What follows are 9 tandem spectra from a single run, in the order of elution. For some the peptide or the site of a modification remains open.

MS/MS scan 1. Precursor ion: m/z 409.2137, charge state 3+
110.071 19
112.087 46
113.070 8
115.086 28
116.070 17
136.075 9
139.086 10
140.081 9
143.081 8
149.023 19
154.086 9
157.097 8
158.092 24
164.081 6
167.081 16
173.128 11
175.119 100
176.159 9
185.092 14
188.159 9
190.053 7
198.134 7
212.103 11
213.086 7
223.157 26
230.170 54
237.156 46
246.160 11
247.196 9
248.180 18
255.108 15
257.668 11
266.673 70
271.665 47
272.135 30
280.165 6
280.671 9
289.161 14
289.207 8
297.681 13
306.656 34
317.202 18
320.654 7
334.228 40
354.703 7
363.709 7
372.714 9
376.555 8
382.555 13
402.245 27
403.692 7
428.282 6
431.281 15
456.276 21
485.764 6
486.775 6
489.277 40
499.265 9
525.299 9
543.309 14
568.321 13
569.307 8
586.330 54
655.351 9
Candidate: (+229.16)-SRS(+79.97)PSLNR (prob. 99%)
Modifications: a TMT 6/10/11-plex tag on the N-terminus and phosphorylation on S3
Molecular formula: C44[13C]4H86N16[15N]O18P
Calculated monoisotopic mass: 1224.6179 Da
Bonds covered: 7 of 7
Species: Homo sapiens
Order not shown by the fragments: none
Labelled peaks:
175.12 y1
289.16 y2
402.25 y3
489.28 y4
586.33 y5
317.20 b1
237.16 b2 2+
320.65 b3 2+
158.09 y1-NH3
272.14 y2-NH3
568.32 y5-H2O
569.31 y5-NH3
655.35 y6-H3PO4
456.28 b2-NH3
271.67 b3-H3PO4 2+
363.71 b5-H3PO4 2+
403.69 b5-H2O 2+
289.21 a1
376.56 precursor-H3PO4 3+
157.10 int. PS-CO
167.08 int. PS-H2O
185.09 int. PS
112.09 Imm-R-NH3
230.17 tag ion

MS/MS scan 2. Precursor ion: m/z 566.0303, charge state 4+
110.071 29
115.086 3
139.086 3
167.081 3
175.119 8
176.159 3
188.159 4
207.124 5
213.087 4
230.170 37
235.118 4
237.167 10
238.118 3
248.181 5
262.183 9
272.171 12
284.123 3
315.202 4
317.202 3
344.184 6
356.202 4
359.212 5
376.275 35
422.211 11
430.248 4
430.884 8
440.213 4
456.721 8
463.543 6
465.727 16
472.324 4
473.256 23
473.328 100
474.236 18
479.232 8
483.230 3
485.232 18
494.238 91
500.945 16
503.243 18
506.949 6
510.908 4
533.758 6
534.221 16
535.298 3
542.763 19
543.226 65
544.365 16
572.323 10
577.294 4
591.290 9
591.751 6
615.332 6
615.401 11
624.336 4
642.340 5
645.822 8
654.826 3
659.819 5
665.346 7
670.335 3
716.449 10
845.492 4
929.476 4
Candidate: (+229.16)-EDGRSS(+79.97)SGPPHETAAPK(+229.16) (prob. 50%) / (+229.16)-EDGRS(+79.97)SSGPPHETAAPK(+229.16) (prob. 35%) / (+229.16)-EDGRSSS(+79.97)GPPHETAAPK(+229.16) (prob. 10%)
Positional isomers that this scan does not fully resolve.
Species: Homo sapiens
Labelled peaks under the best match:
376.28 y1
473.33 y2
237.17 y2 2+
544.37 y3
615.40 y4
716.45 y5
845.49 y6
359.21 b1
474.24 b2
344.18 b4 2+
543.23 b8 2+
591.75 b9 2+
670.34 b4-NH3
422.21 b6-H3PO4 2+
465.73 b7-H3PO4 2+
494.24 b8-H3PO4 2+
534.22 b8-H2O 2+
542.76 b9-H3PO4 2+
591.29 b10-H3PO4 2+
659.82 b11-H3PO4 2+
207.12 int. PH-CO
235.12 int. PH
110.07 Imm-H
230.17 tag ion

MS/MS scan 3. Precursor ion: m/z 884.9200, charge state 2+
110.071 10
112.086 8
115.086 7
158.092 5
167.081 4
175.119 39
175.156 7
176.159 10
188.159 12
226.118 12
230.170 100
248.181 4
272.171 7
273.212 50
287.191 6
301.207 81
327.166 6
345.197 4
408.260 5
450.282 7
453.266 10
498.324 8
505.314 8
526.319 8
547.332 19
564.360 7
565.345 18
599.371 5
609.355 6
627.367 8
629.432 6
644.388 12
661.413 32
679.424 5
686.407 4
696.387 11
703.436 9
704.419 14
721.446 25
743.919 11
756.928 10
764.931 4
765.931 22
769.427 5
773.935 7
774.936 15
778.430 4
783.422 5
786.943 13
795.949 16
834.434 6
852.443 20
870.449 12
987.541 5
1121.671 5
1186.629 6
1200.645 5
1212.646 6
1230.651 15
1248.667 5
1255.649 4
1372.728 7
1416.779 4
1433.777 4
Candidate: (+229.16)-APQTSS(+79.97)S(+79.97)PPPVRR (prob. 55%) / (+229.16)-APQTS(+79.97)SS(+79.97)PPPVRR (prob. 40%)
Positional isomers that this scan does not fully resolve.
Species: Homo sapiens
Labelled peaks under the best match:
175.12 y1
721.45 y6
301.21 b1
526.32 b3
627.37 b4
158.09 y1-NH3
704.42 y6-NH3
609.36 b4-H2O
696.39 b5-H2O
783.42 b6-H3PO4
273.21 a1
498.32 a3
599.37 a4
327.17 int. PQT
450.28 int. PPVR
547.33 int. PPPVR
112.09 Imm-R-NH3
230.17 tag ion

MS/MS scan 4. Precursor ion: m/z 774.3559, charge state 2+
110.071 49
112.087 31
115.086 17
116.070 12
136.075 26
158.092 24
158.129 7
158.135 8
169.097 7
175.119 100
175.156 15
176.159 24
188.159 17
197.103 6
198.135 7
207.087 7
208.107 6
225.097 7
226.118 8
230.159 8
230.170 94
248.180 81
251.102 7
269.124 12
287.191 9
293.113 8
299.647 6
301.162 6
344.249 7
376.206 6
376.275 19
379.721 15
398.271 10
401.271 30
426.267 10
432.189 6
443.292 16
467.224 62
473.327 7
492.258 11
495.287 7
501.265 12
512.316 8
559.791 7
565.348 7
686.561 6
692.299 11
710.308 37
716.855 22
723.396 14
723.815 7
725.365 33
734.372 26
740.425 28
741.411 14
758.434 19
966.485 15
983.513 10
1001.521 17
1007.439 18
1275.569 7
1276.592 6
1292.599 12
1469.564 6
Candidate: (+229.16)-GRS(+79.97)IDQDYER (prob. 99%)
Modifications: a TMT 6/10/11-plex tag on the N-terminus and phosphorylation on S3
Molecular formula: C58[13C]4H100N18[15N]O25P
Calculated monoisotopic mass: 1546.6980 Da
Bonds covered: 5 of 9
Species: Homo sapiens
Order not shown by the fragments: S3-D5, Q6-D7, Y8-E9
Labelled peaks:
175.12 y1
467.22 y3
710.31 y5
287.19 b1
443.29 b2
158.09 y1-NH3
692.30 y5-H2O
1007.44 y8-H3PO4
426.27 b2-NH3
512.32 b3-H3PO4
740.43 b5-H3PO4
983.51 b7-H3PO4
492.26 b7-H3PO4 2+
725.37 precursor-H3PO4 2+
112.09 Imm-R-NH3
136.08 Imm-Y
230.17 tag ion

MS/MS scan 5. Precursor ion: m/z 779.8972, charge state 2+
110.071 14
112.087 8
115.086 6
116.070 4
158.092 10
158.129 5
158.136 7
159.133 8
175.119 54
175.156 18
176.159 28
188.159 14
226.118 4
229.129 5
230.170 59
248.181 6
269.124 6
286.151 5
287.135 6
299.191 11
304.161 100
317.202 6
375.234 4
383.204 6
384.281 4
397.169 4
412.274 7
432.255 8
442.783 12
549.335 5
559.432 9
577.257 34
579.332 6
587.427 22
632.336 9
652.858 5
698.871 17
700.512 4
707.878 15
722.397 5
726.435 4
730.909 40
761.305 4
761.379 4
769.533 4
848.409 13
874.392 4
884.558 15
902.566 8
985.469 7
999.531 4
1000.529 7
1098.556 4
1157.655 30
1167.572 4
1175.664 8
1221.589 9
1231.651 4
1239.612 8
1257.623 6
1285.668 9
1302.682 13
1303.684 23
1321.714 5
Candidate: (+229.16)-K(+229.16)LS(+79.97)DASDER (prob. 99%)
Modifications: a TMT 6/10/11-plex tag on the N-terminus, a TMT 6/10/11-plex tag on K1 and phosphorylation on S3
Molecular formula: C56[13C]8H110N15[15N]2O25P
Calculated monoisotopic mass: 1557.7805 Da
Bonds covered: 5 of 8
Species: Homo sapiens
Order not shown by the fragments: S3-D4, A5-D7
Labelled peaks:
175.12 y1
304.16 y2
577.26 y5
587.43 b1
700.51 b2
158.09 y1-NH3
286.15 y2-H2O
287.14 y2-NH3
761.31 y7-H3PO4
874.39 y8-H3PO4
769.53 b3-H3PO4
884.56 b4-H3PO4
442.78 b4-H3PO4 2+
1157.66 b7-H3PO4
579.33 b7-H3PO4 2+
559.43 a1
730.91 precursor-H3PO4 2+
112.09 Imm-R-NH3
230.17 tag ion

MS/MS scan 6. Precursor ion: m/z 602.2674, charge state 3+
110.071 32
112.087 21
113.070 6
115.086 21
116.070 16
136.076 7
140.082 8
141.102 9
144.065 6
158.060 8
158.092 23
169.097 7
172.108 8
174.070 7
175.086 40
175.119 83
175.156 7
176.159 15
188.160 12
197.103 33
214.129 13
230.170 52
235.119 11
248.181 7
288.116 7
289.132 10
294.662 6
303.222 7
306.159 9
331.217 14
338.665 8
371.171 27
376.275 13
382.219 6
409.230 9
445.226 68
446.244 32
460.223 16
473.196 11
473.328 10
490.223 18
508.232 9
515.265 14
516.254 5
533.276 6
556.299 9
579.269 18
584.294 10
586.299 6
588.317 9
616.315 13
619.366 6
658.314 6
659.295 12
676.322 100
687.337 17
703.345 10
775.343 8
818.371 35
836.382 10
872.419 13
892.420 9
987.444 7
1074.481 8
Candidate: (+229.16)-TDST(+79.97)SDGRPAW(+15.99)MR (prob. 40%) / (+229.16)-TDST(+79.97)SDGRPAWM(+15.99)R (prob. 30%) / (+229.16)-TDSTS(+79.97)DGRPAWM(+15.99)R (prob. 15%) / (+229.16)-TDS(+79.97)TSDGRPAWM(+15.99)R (prob. 10%)
Positional isomers that this scan does not fully resolve.
Species: Homo sapiens
Labelled peaks under the best match:
175.12 y1
306.16 y2
508.23 y3
579.27 y4
676.32 y5
338.67 y5 2+
445.23 y7 2+
331.22 b1
446.24 b2
533.28 b3
158.09 y1-NH3
289.13 y2-NH3
490.22 y3-H2O
659.30 y5-NH3
872.42 y7-NH3
987.44 y8-NH3
1074.48 y9-NH3
515.27 b3-H2O
616.32 b4-H3PO4
703.35 b5-H3PO4
818.37 b6-H3PO4
516.25 b8-H3PO4 2+
303.22 a1
141.10 int. PA-CO
169.10 int. PA
214.13 int. GR
371.17 int. PAW(+15.99)
382.22 int. GRPA
112.09 Imm-R-NH3
230.17 tag ion

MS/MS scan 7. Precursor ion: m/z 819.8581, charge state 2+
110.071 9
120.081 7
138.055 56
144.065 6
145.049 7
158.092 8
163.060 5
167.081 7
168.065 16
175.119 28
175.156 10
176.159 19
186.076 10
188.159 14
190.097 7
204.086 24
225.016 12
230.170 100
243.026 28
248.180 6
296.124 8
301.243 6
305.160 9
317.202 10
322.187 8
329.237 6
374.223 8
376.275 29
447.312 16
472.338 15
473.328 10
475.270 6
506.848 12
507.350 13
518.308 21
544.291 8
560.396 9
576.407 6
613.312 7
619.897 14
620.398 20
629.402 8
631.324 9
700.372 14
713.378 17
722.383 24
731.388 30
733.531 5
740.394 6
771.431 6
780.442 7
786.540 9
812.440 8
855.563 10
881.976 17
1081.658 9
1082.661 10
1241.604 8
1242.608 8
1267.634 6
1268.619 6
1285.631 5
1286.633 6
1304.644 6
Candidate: (+229.16)-SGTSS(+79.97)PQS(+79.97)PVFR (prob. 75%) / (+229.16)-SGTS(+79.97)SPQS(+79.97)PVFR (prob. 25%)
Positional isomers that this scan does not fully resolve.
Species: Homo sapiens
Labelled peaks under the best match:
175.12 y1
322.19 y2
518.31 y4
317.20 b1
374.22 b2
475.27 b3
158.09 y1-NH3
305.16 y2-NH3
812.44 y7-H3PO4
544.29 b4-H2O
631.32 b5-H3PO4
120.08 Imm-F
230.17 tag ion

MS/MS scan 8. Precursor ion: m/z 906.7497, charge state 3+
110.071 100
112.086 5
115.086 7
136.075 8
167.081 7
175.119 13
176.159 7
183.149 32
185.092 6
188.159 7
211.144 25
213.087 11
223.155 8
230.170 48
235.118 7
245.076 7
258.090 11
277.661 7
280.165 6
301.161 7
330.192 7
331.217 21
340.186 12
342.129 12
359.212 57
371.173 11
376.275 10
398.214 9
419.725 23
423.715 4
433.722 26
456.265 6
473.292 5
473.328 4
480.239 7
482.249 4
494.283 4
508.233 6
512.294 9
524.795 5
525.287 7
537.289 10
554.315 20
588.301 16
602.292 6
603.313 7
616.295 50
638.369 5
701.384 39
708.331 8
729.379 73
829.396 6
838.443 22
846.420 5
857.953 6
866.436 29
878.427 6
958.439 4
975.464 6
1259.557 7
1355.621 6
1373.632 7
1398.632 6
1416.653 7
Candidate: (+229.16)-EPC(+57.02)LHPLEPDEVEYEPRGS(+79.97)R (prob. 99%)
Modifications: a TMT 6/10/11-plex tag on the N-terminus, carbamidomethylation on C3 and phosphorylation on S19
Molecular formula: C111[13C]4H178N30[15N]O41PS
Calculated monoisotopic mass: 2717.2359 Da
Bonds covered: 8 of 19
Species: Homo sapiens
Order not shown by the fragments: L7-E8, P9-S19
Labelled peaks:
175.12 y1
359.21 b1
456.27 b2
616.30 b3
729.38 b4
866.44 b5
433.72 b5 2+
482.25 b6 2+
603.31 b8 2+
301.16 y3-H3PO4
554.32 y5-H3PO4
277.66 y5-H3PO4 2+
846.42 y7-H3PO4
423.72 y7-H3PO4 2+
975.46 y8-H3PO4
602.29 y10-H3PO4 2+
708.33 y12-H3PO4 2+
829.40 y14-H3PO4 2+
331.22 a1
588.30 a3
701.38 a4
838.44 a5
183.15 int. PL-CO
185.09 int. PD-CO
211.14 int. PL
213.09 int. PD
235.12 int. HP
245.08 int. DE
258.09 int. PC(+57.02)
340.19 int. PLE
342.13 int. EPD
371.17 int. PC(+57.02)L
508.23 int. PC(+57.02)LH
110.07 Imm-H
112.09 Imm-R-NH3
136.08 Imm-Y
230.17 tag ion

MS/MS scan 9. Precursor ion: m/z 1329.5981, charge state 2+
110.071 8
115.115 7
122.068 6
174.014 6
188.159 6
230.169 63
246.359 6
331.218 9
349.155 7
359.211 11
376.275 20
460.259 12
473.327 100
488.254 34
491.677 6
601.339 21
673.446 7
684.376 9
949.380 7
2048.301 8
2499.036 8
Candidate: (+229.16)-EELM(+15.99)SS(+79.97)DLEETAGS(+79.97)TSIPK(+229.16) (prob. 10%) / (+229.16)-EELM(+15.99)SS(+79.97)DLEETAGST(+79.97)SIPK(+229.16) (prob. 10%) / (+229.16)-EELM(+15.99)S(+79.97)SDLEETAGS(+79.97)TSIPK(+229.16) (prob. 10%) / (+229.16)-EELM(+15.99)S(+79.97)SDLEETAGST(+79.97)SIPK(+229.16) (prob. 10%) / anything else (prob. 60%)
Positional isomers that this scan does not fully resolve.
Labelled peaks under the best match:
376.28 y1
473.33 y2
673.45 y4
359.21 b1
488.25 b2
601.34 b3
684.38 b4-CH4SO
331.22 a1
460.26 a2
230.17 tag ion

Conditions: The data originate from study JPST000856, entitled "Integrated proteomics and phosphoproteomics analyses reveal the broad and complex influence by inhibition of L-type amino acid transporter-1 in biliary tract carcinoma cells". organism=Homo sapiens. Conditions of this sample: strain: KKU-100; material: biliary tract cancer cells; extract: IMAC phosphopeptide enrichment. The enzyme used for digestion was trypsin. Recorded on Q Exactive.